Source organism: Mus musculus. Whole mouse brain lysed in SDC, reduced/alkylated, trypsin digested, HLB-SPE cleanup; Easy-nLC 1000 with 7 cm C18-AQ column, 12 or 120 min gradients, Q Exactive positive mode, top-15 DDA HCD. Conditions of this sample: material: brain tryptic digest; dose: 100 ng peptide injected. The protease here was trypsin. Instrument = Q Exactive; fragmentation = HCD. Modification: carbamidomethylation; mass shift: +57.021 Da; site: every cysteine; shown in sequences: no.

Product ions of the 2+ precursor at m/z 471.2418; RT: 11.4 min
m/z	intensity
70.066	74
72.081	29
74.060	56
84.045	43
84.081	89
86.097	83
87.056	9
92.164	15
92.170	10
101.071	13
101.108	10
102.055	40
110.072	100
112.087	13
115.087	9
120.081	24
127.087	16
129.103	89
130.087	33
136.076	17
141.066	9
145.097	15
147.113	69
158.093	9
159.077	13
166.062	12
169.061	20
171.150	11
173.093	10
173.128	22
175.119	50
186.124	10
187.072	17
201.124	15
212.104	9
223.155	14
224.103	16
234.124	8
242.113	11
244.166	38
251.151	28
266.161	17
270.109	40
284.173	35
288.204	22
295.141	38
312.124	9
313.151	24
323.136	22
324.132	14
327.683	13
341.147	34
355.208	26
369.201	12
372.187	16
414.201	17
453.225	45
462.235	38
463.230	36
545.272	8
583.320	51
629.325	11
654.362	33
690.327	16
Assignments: y1 +K = 147.11, y2 +H = 284.17, y3 +A = 355.21, y5 +LD = 583.32, y6 +A = 654.36, y6^2+ = 327.68, b2 +EG = 187.07, y1-H2O = 129.10, y1-NH3 = 130.09, y2-H2O = 266.16, y7-H2O^2+ = 369.20, b2-H2O = 169.06, b3-H2O = 270.11, b4-H2O = 341.15, a1 = 102.06, a2 = 159.08, prec-H2O^2+ = 462.24, internal-DAH = 324.13, immonium T = 74.06, immonium E-H2O = 84.05, immonium K-NH3 = 84.08, immonium L/I = 86.10, immonium K = 101.11, immonium H = 110.07
Proposed peptide: EGTALDAHK
Conf.: high
Next best: none close
PTMs: none
Elemental formula: C39H64N12O15
Calculated monoisotopic mass: 940.4614 Da
Share of listed intensity explained: 56%
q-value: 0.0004
Observed mass: 940.469 Da